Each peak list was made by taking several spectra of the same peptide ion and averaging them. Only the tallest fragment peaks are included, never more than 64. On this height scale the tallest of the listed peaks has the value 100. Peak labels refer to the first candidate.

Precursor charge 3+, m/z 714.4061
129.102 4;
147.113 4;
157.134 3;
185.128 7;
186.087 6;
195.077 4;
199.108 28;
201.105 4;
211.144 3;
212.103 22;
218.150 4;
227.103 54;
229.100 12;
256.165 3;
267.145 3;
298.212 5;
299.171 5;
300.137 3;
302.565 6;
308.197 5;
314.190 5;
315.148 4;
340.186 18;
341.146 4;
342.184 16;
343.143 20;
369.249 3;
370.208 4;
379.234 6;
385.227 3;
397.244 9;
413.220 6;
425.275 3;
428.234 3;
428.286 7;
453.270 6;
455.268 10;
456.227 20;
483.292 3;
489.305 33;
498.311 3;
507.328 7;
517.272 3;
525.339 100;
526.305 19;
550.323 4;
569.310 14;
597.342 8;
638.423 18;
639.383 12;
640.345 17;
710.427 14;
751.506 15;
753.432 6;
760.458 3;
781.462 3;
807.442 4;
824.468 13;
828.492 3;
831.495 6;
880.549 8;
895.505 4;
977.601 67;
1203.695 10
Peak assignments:
| m/z | ion |
|---|---|
| 147.113 | y1 |
| 218.150 | y2 |
| 428.286 | y4 |
| 525.339 | y5 |
| 638.423 | y6 |
| 751.506 | y7 |
| 880.549 | y8 |
| 977.601 | y9 |
| 489.305 | y9^2 |
| 1203.695 | y11 |
| 212.103 | b2 |
| 343.143 | b3 |
| 456.227 | b4 |
| 569.310 | b5 |
| 640.345 | b6 |
| 753.432 | b7 |
| 824.468 | b8 |
| 129.102 | y1-18 |
| 315.148 | a3 |
| 428.234 | a4 |
| 157.134 | internal LA-28 |
| 185.128 | internal LA |
| 186.087 | internal AN |
| 199.108 | internal PE-28 |
| 201.105 | internal PM-28 |
| 211.144 | internal LP |
| 227.103 | internal PE |
| 229.100 | internal PM |
| 256.165 | internal ALA |
| 298.212 | internal ILA |
| 299.171 | internal LAN |
| 308.197 | internal LPP |
| 340.186 | internal PEI |
| 341.146 | internal NPE |
| 342.184 | internal PMI |
| 369.249 | internal LALA |
| 370.208 | internal ALAN |
| 379.234 | internal PPLA |
| 453.270 | internal PEIL |
| 455.268 | internal PMIL |
| 526.305 | internal PMILA |
| 550.323 | internal PEILP |
| 639.383 | internal PMILAL |
Best hit: (carb)-APMILALANPEPEILPPLAK (prob. 99%)
PTMs: carbamylation on the N-terminus | Molecular formula: C99H165N23O27S | Matched intensity: 86% | Organism: Escherichia coli | Residues the ladder does not order: A1-P2, P10-E11, P17-L18

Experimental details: Species of origin: Escherichia coli. The fragments were produced by HCD.